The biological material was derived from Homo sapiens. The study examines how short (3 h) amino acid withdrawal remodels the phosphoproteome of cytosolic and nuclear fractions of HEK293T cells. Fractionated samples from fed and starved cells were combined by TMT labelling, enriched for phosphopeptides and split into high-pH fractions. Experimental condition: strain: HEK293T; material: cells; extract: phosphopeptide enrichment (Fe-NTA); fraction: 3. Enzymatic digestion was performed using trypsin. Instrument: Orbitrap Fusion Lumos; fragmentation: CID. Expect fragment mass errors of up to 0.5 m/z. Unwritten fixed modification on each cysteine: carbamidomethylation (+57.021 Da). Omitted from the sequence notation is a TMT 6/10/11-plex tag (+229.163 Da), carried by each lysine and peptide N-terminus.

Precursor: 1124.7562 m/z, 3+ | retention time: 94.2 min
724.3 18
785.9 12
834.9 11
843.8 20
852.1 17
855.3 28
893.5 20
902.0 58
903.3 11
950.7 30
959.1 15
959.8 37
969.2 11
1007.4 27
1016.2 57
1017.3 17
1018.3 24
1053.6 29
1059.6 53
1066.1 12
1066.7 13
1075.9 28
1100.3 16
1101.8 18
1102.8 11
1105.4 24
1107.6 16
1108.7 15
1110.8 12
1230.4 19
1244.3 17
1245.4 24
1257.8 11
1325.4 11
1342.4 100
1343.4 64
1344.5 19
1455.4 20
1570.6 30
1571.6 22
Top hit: FSEMMNNM[Oxidation]GGDEDVDLPEVDGADDDS[Phospho]QD [fair] / FSEMM[Oxidation]NNMGGDEDVDLPEVDGADDDS[Phospho]QD [speculative]
These differ only in where the modification sits.
Protein's organism: Homo sapiens
Annotation for the first candidate: 724.3 is b(4), 855.3 is b(5), 902.0 is y(8) or b(14)(2+), 959.8 is b(15)(2+), 969.2 is b(6), 1016.2 is b(16)(2+), 1018.3 is y(10)-H3PO4, 1230.4 is b(8), 1244.3 is y(12)-H3PO4, 1245.4 is y(11), 1325.4 is y(12)-NH3, 1342.4 is y(12), 1343.4 is y(12) isotope, 1455.4 is y(13), 1570.6 is y(14) or b(12)-H2O